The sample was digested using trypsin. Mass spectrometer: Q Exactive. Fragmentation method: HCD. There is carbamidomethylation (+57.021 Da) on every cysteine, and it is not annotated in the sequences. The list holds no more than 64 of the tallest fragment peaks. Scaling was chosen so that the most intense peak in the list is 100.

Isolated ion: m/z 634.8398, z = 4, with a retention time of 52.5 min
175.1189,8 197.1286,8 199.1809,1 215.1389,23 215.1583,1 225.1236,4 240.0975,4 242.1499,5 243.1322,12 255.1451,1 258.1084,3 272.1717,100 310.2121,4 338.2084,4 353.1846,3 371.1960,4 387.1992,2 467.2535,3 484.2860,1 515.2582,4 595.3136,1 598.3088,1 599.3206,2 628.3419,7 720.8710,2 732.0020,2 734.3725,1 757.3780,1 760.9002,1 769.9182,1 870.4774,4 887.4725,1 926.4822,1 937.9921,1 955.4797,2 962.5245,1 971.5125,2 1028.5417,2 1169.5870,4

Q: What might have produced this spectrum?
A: ELIEQLQNKPSDLGTK[+114.0429]LQDPR - very strong

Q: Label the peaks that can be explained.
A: 175.1189 (y1), 215.1389 (a2), 225.1236 (b2-H2O), 240.0975 (internal EQ-H2O), 242.1499 (internal QL), 243.1322 (b2), 255.1451 (y2-NH3), 258.1084 (internal EQ), 272.1717 (y2), 338.2084 (b3-H2O), 387.1992 (y3), 467.2535 (b4-H2O), 484.2860 (internal K[+114.0429]LQ), 515.2582 (y4), 595.3136 (b5-H2O), 628.3419 (y5), 720.8710 (y12(2+)), 870.4774 (y6), 962.5245 (y16(2+)), 1028.5417 (y8)

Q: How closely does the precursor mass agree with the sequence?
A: Taking 634.8396 as the calculated m/z, the error equals +0.3 ppm.